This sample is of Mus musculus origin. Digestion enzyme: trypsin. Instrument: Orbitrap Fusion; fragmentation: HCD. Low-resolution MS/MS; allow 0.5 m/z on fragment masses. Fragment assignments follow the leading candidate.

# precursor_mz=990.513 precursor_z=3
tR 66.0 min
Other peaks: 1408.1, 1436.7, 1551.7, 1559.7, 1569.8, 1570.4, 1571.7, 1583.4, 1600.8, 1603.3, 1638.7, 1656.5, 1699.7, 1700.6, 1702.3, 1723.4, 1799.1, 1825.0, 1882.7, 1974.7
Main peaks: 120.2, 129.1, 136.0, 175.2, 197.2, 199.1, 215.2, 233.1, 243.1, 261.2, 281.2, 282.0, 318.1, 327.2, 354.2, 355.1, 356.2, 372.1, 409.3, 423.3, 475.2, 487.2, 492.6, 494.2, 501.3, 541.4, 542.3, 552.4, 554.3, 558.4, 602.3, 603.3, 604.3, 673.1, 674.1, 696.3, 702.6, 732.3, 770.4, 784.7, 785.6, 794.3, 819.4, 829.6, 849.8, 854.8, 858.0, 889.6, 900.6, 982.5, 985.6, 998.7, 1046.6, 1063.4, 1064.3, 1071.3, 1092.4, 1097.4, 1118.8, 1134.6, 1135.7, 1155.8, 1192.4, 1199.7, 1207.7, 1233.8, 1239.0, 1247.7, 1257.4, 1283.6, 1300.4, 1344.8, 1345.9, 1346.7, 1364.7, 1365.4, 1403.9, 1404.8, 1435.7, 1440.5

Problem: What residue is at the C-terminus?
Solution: Arginine, R.

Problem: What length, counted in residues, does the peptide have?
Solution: The peptide is 27 residues long.

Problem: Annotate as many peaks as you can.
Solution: 175.2 y1+ | 501.3 y4+ | 602.3 y5+ | 829.6 y7+ | 1134.6 y10+ | 1247.7 y11+ | 1344.8 y12+ | 673.1 y12++ | 1569.8 y15+ | 849.8 y16++ | 1799.1 y17+ | 1063.4 y20++ | 1364.7 y25++ | 243.1 b2+ | 372.1 b3+ | 1071.3 b20++ | 1551.7 y15-H2O+ | 215.2 a2+ | 120.2 imm(F)

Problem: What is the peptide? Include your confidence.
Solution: EIESEEQNLVTKGPAPLGTFQVTTPQR
Confidence in the match: high

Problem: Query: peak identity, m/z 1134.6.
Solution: m/z 1134.6 is identified as y10+, representing the last 10 residues (GTFQVTTPQR), charge 1+.

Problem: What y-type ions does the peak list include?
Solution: y1, y4, y5, y7, y10, y11, y12, y15, y16, y17, y20 and y25.